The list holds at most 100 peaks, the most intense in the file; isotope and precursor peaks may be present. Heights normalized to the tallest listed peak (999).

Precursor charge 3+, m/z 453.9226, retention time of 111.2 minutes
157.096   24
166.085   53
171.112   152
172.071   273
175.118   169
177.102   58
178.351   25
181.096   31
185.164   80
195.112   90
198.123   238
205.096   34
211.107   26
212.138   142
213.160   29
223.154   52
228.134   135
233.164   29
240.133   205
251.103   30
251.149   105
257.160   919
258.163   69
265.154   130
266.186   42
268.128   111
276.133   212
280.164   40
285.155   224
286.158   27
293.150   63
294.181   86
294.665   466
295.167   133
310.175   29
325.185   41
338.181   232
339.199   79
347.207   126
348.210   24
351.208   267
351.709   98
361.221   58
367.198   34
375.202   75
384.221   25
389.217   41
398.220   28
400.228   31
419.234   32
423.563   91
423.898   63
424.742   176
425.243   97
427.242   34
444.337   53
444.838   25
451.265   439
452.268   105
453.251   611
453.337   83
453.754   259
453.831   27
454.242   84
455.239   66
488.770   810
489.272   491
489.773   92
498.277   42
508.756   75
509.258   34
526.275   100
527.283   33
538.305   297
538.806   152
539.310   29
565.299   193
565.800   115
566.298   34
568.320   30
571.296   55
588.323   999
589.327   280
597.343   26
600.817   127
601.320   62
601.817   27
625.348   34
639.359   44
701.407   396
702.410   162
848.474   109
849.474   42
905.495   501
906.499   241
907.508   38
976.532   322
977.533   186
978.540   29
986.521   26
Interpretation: [Carbamidomethyl]-NLVAGFIHIYR 85%
Formula: C64H98N18O15 | Explained intensity: 72% | Order not fixed by the main ion series: none
Peak assignments:
y4	588.32
a2	257.16
y8(2+)	488.77
y7	905.50
y8(2+)+i	489.27
y4(2+)	294.67
y3	451.27
y5	701.41
y8	976.53
y9(2+)	538.31
y4+i	589.33
b1	172.07
y5(2+)	351.21
y7+i	906.50
y2	338.18
b2	285.16
internal AGF	276.13
y8+i	977.53
y6(2+)	424.74
y1	175.12
y5+i	702.41
internal VA	171.11
y9(2+)+i	538.81
internal VAG	228.13
y4(2+)+i	295.17
b2-NH3	268.13
y6	848.47
y3+i	452.27
internal IH	251.15
y5(2+)+i	351.71
y6(2+)+i	425.24
y8(2+)+2i	489.77
internal LV-CO	185.16
internal VAGF	375.20
a2+i	258.16
internal GFIH	455.24
internal GF-CO	177.10
y4-NH3	571.30
internal IH-CO	223.15
y6+i	849.47
internal AGFI	389.22
y7+2i	907.51
b3-NH3	367.20
internal GF	205.10
y8+2i	978.54
internal LV	213.16
y9(2+)+2i	539.31
internal FIH	398.22
b2+i	286.16
b3	384.22

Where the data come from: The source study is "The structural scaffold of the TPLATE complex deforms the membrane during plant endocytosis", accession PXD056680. This one is from Arabidopsis thaliana. Cleavage enzyme: trypsin.